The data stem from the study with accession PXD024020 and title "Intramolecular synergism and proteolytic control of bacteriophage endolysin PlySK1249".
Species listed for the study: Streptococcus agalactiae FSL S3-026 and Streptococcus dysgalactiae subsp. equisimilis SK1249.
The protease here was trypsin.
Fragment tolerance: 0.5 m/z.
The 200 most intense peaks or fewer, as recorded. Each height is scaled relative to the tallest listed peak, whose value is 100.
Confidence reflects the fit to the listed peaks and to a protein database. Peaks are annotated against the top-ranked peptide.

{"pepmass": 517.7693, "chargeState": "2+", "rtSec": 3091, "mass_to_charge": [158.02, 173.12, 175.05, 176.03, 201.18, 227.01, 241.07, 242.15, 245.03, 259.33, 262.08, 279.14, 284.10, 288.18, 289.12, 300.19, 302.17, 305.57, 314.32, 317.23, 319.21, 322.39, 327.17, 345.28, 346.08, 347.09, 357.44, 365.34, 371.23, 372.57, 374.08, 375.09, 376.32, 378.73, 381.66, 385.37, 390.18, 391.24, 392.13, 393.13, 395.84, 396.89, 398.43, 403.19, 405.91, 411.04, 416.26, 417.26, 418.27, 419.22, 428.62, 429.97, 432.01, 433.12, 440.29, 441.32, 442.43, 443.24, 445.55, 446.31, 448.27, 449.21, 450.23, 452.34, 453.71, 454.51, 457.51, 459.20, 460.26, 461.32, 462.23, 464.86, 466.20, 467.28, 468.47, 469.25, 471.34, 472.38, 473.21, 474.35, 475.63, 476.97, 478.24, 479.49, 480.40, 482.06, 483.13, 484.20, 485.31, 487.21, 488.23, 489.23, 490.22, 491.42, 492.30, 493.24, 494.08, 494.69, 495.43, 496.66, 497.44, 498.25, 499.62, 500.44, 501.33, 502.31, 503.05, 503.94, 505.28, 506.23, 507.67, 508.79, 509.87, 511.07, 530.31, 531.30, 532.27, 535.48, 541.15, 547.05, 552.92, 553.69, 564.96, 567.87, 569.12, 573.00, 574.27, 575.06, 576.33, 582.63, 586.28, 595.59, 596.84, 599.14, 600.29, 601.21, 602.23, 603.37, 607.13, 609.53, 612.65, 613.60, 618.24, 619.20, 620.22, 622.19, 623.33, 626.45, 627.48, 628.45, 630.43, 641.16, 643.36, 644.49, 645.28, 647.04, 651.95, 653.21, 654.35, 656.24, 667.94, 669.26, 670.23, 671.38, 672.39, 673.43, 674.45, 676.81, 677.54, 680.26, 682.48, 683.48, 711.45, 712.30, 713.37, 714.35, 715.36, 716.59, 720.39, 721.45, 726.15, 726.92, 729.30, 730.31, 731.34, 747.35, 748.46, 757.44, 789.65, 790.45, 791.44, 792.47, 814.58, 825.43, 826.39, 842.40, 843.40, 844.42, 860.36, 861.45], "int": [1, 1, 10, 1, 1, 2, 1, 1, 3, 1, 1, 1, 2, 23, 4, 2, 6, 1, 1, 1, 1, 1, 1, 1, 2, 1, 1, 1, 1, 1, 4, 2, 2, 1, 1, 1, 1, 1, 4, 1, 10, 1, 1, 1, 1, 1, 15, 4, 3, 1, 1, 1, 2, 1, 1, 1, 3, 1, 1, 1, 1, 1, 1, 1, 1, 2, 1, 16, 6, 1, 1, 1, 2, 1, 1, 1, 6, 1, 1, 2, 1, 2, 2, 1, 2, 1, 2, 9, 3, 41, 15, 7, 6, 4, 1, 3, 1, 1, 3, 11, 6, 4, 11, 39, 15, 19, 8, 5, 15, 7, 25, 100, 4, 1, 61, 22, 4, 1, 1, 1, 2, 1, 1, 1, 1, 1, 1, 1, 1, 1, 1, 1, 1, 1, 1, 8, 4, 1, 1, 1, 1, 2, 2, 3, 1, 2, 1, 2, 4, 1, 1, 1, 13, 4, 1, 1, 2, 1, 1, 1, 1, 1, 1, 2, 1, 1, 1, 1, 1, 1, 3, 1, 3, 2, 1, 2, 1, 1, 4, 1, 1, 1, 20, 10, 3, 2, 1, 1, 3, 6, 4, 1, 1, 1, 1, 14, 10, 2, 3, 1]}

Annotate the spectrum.
175.05 [y1 +R]; 288.18 [y2 +L]; 416.26 [y3 +Q]; 530.31 [y4 +N]; 643.36 [y5 +I]; 790.45 [y6 +F]; 395.84 [y6++]; 245.03 [b2 +ED]; 392.13 [b3 +F]; 505.28 [b4 +I]; 619.20 [b5 +N]; 747.35 [b6 +Q]; 860.36 [b7 +L]; 374.08 [b3-H2O]; 487.21 [b4-H2O]; 601.21 [b5-H2O]; 729.30 [b6-H2O]; 842.40 [b7-H2O]; 508.79 [precursor-H2O++]; 393.13 [b3 13C]; 417.26 [y3 13C]; 488.23 [b4-H2O 13C]; 506.23 [b4 13C]; 531.30 [y4 13C]; 620.22 [b5 13C]; 644.49 [y5 13C]; 748.46 [b6 13C]; 791.44 [y6 13C]; 861.45 [b7 13C]

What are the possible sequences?
EDFINQLR
Confidence: high

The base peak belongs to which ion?
At m/z 508.79: precursor-H2O++, corresponding to the whole peptide after loss of water.

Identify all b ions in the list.
b2, b3, b4, b5, b6 and b7.

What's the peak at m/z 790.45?
Ion y6 is the peak at m/z 790.45: the last 6 residues (FINQLR), charge 1+.

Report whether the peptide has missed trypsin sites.
No missed sites.